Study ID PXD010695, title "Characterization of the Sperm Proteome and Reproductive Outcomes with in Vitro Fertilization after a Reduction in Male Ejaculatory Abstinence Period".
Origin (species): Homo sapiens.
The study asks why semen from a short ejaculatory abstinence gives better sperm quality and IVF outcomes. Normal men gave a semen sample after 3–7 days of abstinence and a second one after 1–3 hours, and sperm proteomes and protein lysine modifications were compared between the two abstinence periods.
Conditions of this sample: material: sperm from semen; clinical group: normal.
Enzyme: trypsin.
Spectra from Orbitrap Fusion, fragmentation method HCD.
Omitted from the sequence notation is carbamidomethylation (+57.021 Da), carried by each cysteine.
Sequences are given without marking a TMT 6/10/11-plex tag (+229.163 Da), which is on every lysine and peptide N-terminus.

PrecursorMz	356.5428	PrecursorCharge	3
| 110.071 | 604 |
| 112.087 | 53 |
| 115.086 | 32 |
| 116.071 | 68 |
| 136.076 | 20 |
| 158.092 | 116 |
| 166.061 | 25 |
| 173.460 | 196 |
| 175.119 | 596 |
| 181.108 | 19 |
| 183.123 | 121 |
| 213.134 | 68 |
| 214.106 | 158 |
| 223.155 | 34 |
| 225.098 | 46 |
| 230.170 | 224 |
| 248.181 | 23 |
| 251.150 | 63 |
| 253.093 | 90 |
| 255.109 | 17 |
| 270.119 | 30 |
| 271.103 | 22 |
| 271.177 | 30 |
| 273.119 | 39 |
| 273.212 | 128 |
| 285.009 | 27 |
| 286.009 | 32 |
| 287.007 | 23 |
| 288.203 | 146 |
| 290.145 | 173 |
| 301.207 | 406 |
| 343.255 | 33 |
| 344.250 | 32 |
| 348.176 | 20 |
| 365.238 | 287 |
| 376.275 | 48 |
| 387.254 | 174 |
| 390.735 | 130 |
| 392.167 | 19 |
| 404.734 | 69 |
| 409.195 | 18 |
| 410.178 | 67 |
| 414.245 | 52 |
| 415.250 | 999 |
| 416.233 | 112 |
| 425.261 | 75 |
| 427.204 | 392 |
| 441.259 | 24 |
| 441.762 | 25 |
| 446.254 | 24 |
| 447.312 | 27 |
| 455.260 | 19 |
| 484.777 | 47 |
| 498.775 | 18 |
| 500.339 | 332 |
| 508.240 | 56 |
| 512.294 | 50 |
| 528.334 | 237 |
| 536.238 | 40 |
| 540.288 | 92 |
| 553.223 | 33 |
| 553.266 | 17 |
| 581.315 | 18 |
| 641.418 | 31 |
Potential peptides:
  ANLLHDR, almost certain, 99%
PTMs: only the fixed ones
Chemical formula: C43[13C]4H79N14[15N]O13
Calculated monoisotopic mass: 1066.6086 Da
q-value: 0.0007
Protein: Protein EFR3 homolog A (EFR3A, Q14156)
Species: Homo sapiens
Marked peaks: 110.071 -> imm(H), 112.087 -> imm(R-NH3), 158.092 -> y1-NH3, 175.119 -> y1, 214.106 -> y3^2+, 223.155 -> int(LH-CO), 225.098 -> int(HD-CO), 230.170 -> tag ion, 251.150 -> int(LH), 253.093 -> int(HD), 273.119 -> y2-NH3, 273.212 -> a1, 290.145 -> y2, 301.207 -> b1, 387.254 -> a2, 409.195 -> y3-H2O, 410.178 -> y3-NH3, 415.250 -> b2, 427.204 -> y3, 500.339 -> a3, 528.334 -> b3, 540.288 -> y4, 641.418 -> b4